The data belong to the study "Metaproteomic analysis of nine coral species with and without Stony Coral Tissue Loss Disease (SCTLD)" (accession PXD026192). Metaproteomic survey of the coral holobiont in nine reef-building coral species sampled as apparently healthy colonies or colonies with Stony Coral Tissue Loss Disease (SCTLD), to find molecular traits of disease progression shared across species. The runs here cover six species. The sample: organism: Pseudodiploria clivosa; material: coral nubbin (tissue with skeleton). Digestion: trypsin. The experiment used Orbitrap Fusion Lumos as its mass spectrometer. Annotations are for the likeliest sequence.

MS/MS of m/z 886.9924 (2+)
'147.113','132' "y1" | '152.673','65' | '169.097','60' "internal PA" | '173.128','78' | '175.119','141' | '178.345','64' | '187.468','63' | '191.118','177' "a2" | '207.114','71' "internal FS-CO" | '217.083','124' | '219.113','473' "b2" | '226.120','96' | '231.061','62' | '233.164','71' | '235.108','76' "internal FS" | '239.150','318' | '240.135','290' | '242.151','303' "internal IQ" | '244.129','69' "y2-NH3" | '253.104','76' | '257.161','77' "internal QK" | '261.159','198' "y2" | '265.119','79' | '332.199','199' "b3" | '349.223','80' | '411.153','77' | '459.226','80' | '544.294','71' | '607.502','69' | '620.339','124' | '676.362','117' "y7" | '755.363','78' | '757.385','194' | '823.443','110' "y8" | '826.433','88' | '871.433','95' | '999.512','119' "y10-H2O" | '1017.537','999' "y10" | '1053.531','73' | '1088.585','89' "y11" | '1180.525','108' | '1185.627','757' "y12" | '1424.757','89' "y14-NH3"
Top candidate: AFIQKPAPPFSGTAVNK
Posterior probability: 99%
Other candidates: nothing close
Mods: none | Chemical formula: C83H129N21O22 | Precursor mass error: +4.6 ppm | Bonds covered: 9 of 16 | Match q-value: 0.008 | Neutral mass: 1771.970 Da